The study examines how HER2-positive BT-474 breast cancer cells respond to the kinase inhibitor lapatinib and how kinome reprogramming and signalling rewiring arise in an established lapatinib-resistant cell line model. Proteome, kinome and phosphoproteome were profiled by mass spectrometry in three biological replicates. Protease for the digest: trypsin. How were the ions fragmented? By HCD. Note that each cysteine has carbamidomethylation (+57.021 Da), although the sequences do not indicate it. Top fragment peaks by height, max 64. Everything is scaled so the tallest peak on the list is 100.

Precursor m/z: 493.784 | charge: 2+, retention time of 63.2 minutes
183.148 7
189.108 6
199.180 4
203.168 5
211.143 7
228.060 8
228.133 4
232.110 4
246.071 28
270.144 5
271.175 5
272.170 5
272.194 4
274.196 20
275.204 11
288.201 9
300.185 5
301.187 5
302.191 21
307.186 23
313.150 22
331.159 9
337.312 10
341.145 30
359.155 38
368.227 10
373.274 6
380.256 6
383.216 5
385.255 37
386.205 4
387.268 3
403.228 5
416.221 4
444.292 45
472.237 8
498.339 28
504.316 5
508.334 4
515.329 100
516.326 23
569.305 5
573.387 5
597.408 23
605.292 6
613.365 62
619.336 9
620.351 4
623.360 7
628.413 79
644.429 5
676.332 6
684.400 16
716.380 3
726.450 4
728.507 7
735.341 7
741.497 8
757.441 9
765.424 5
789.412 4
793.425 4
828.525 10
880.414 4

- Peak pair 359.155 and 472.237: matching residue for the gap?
  Peak-to-peak difference 113.082; matches leucine or isoleucine (L/I), residue mass 113.084.

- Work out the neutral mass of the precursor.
  Applying (m/z − 1.00728) × 2 yields 985.553 Da.

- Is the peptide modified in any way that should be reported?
  Yes. To be listed: carbamylation on the N-terminus.

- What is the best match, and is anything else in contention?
  [+43.0058]-DSLIAGVIR 99%

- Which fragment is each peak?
  228.060 [b2-H2O]; 228.133 [int AGV]; 246.071 [b2]; 271.175 [y2-NH3]; 288.201 [y2]; 331.159 [a3]; 341.145 [b3-H2O]; 359.155 [b3]; 387.268 [y3]; 444.292 [y4]; 472.237 [b4]; 515.329 [y5]; 628.413 [y6]; 741.497 [y7]; 828.525 [y8]

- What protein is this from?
  TBC1 domain family member 17 (TBC1D17, Q9HA65), residues 28 to 36.

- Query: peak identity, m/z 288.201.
  m/z 288.201 is labelled y2, which refers to the last 2 residues (IR), charge 1+.

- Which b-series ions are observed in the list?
  b2, b3 and b4.

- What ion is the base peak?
  Peak m/z 515.329 -> y5: the last 5 residues (AGVIR), charge 1+.